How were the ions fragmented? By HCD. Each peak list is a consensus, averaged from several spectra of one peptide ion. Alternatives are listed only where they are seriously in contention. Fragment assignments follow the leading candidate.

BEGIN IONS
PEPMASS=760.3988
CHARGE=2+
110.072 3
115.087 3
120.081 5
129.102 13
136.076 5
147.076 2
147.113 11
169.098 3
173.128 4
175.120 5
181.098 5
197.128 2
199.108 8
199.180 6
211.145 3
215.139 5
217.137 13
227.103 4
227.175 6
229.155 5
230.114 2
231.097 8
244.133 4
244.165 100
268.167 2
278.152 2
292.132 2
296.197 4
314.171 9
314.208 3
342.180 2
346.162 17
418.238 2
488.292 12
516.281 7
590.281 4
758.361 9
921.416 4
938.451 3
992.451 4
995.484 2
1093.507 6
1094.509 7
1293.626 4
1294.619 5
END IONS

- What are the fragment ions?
  175.12 y1+, 758.36 y6+, 921.42 y7+, 992.45 y8+, 1093.51 y9+, 1293.63 y11+, 227.18 b2+, 314.21 b3+, 296.20 b3-H2O+, 199.18 a2+, 110.07 Imm-H, 136.08 Imm-Y, 1094.51 y9+ M+1, 1294.62 y11+ M+1

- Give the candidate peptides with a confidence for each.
  1. ILSITAYPAHYDR	0.99